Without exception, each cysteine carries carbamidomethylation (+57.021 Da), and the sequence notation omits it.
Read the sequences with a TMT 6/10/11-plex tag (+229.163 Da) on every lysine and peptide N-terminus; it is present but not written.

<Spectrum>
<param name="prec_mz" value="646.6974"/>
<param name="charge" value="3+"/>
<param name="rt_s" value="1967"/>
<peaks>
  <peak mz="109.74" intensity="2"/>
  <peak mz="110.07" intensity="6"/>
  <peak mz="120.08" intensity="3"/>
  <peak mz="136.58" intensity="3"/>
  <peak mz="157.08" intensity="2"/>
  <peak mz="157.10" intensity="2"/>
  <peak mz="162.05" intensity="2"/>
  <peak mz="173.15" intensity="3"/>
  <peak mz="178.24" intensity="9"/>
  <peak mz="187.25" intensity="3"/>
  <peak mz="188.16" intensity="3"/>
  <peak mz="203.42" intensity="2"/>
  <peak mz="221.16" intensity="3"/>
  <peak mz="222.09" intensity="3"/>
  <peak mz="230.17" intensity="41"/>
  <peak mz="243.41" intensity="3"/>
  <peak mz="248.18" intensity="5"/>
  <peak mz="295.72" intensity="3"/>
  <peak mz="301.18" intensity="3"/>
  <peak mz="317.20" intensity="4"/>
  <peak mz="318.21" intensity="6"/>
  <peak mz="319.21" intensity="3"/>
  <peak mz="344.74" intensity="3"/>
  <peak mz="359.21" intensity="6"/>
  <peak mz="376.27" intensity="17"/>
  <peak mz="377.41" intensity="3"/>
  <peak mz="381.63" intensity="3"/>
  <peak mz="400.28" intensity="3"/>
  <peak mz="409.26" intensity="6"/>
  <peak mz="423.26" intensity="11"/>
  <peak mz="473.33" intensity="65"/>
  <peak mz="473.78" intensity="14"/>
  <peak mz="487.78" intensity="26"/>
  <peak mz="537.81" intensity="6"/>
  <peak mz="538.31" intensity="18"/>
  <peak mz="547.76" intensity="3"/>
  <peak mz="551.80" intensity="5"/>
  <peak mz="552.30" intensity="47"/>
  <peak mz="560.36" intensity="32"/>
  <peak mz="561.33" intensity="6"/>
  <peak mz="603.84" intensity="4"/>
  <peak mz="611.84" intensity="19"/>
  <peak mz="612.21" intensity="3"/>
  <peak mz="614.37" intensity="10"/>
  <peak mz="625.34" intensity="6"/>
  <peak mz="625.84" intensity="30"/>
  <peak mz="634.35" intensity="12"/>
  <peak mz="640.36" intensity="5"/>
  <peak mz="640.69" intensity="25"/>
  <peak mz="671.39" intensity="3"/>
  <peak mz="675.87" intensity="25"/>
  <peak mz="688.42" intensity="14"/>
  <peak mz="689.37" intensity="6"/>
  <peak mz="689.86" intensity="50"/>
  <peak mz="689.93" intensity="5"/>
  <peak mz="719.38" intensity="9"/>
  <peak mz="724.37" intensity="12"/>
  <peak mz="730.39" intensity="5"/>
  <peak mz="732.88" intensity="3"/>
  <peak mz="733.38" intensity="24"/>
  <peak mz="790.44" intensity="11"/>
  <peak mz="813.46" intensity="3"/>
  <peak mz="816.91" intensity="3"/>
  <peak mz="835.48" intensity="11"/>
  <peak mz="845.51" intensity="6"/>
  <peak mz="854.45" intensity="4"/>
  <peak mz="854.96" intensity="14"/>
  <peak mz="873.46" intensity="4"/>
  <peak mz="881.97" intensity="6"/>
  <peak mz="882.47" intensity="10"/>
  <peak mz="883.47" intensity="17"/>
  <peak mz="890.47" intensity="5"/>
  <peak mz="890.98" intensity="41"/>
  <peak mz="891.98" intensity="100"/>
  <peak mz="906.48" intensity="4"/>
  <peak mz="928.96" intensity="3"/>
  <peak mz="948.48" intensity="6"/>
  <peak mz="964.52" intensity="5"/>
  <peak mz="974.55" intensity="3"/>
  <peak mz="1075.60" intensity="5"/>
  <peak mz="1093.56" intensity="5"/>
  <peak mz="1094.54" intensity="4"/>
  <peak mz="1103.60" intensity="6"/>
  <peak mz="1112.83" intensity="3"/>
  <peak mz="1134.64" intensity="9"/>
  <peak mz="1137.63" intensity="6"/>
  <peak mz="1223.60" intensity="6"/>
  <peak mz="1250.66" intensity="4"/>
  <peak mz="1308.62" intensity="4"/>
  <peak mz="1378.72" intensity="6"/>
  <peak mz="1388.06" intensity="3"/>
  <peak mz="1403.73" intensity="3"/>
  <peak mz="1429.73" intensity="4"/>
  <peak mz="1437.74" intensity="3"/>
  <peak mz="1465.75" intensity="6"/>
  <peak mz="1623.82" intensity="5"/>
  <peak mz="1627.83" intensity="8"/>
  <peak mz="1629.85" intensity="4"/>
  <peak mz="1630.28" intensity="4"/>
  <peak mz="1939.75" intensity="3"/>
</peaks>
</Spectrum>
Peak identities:
imm. F: 120.08
tag ion: 230.17
b1: 359.21
y1: 376.27
b3++: 423.26
y2: 473.33
b4++: 487.78
b5++: 552.30
y3: 560.36
b6++: 625.84
precursor-H2O+++: 640.69
y4-NH3: 671.39
y4: 688.42
b7++: 689.86
b8-H2O++: 724.37
b8++: 733.38
y9++: 790.44
y5: 835.48
b3: 845.51
y6: 964.52
b4: 974.55
a5: 1075.60
y7: 1093.56
b5: 1103.60
b6: 1250.66
b7: 1378.72
b8: 1465.75
Shortlist: {"EKEEEFQSPK": 0.99}
Formula: C78[13C]12H143N16[15N]3O27; Cleavages seen: 8 of 9; Taxon: Felis catus; Order not fixed by the main ion series: K2-E3

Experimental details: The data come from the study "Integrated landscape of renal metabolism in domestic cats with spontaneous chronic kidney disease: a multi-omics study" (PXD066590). Source organism: Felis catus. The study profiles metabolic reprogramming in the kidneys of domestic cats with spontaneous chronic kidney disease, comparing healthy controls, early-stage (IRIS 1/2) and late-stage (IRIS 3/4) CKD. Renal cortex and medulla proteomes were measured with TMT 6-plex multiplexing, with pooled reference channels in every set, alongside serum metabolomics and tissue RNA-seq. Conditions of this sample: material: kidney cortex. Protease: trypsin. Run on Orbitrap Fusion Lumos.